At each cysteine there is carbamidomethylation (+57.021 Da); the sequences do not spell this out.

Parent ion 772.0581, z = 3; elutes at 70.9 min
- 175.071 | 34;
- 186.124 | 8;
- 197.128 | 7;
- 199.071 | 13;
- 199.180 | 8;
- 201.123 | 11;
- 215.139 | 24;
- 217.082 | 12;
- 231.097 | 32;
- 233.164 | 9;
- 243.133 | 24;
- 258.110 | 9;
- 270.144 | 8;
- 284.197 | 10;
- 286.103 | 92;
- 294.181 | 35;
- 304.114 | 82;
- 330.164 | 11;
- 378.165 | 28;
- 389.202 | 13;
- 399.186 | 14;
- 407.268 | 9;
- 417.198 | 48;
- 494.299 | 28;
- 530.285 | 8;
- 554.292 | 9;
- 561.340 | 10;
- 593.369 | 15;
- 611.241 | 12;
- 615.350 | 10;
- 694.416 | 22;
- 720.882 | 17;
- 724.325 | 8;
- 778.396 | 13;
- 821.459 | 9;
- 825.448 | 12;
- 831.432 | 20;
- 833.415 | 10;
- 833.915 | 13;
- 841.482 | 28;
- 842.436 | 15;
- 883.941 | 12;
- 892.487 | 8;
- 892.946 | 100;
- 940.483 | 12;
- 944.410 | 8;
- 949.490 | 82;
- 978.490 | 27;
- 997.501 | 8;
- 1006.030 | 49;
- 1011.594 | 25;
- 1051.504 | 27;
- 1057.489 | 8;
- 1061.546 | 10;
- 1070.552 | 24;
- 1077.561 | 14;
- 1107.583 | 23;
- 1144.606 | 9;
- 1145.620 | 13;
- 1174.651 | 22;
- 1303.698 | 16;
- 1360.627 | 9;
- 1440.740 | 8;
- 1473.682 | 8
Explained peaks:
294.181 y(2)
407.268 y(3)
494.299 y(4)
593.369 y(5)
694.416 y(6)
841.482 y(7)
1011.594 y(9)
1174.651 y(10)
1303.698 y(11)
1440.740 y(12)
720.882 y(12)^2+
778.396 y(13)^2+
842.436 y(14)^2+
892.946 y(15)^2+
949.490 y(16)^2+
1006.030 y(17)^2+
1070.552 y(18)^2+
175.071 b(2)
304.114 b(3)
417.198 b(4)
530.285 b(5)
1473.682 b(13)
833.415 y(14)-H2O^2+
833.915 y(14)-NH3^2+
883.941 y(15)-H2O^2+
940.483 y(16)-H2O^2+
1061.546 y(18)-H2O^2+
286.103 b(3)-H2O
399.186 b(4)-H2O
389.202 a(4)
197.128 int IT-H2O
199.071 int SE-H2O
201.123 int TV
215.139 int IT
217.082 int SE
243.133 int EL
330.164 int SEL
Possible sequences:
* SSELITQDHEYGLFTVSLFK - 99%
Modifications: none
Molecular formula: C106H160N24O34
Precursor mass error: -0.2 ppm
Intensity explained: 73%
Backbone bonds with an ion: 16 of 19
Protein's organism: Psylliodes chrysocephalus
Measured neutral mass: 2313.152 Da

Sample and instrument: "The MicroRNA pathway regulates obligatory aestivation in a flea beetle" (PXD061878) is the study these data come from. Taxon: Psylliodes chrysocephalus. Sample details: material: whole body, adult females (pool of 4). The proteins were cleaved with trypsin. Measured on Q Exactive (HCD).